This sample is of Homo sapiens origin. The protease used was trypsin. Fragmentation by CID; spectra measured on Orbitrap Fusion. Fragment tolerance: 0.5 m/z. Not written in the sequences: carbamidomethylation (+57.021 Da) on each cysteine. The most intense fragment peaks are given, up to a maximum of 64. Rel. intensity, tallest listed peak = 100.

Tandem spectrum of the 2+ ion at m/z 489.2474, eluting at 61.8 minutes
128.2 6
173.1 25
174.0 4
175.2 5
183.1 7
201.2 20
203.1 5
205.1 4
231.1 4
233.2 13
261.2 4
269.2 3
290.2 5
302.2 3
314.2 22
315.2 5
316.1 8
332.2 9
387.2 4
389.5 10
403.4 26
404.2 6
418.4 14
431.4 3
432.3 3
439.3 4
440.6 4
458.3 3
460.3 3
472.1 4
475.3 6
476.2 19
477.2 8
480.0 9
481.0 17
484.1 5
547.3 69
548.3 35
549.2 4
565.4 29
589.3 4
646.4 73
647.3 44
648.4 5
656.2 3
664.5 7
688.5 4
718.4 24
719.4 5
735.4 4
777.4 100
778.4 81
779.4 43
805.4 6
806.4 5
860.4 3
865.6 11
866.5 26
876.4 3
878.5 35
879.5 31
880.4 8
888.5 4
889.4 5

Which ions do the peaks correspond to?
y6 (777.4), y5 (646.4), y4 (547.3), y7 (878.5), a2 (173.1), b3-18 (314.2), b2 (201.2), y3 (476.2), y6^2 (389.5), b3 (332.2), y3 isotope (477.2), b2-18 (183.1), y1 (175.2), y2 (290.2), b6 (688.5), y3-18 (458.3), y7-18 (860.4)

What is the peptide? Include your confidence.
VTMVAWDR, 99%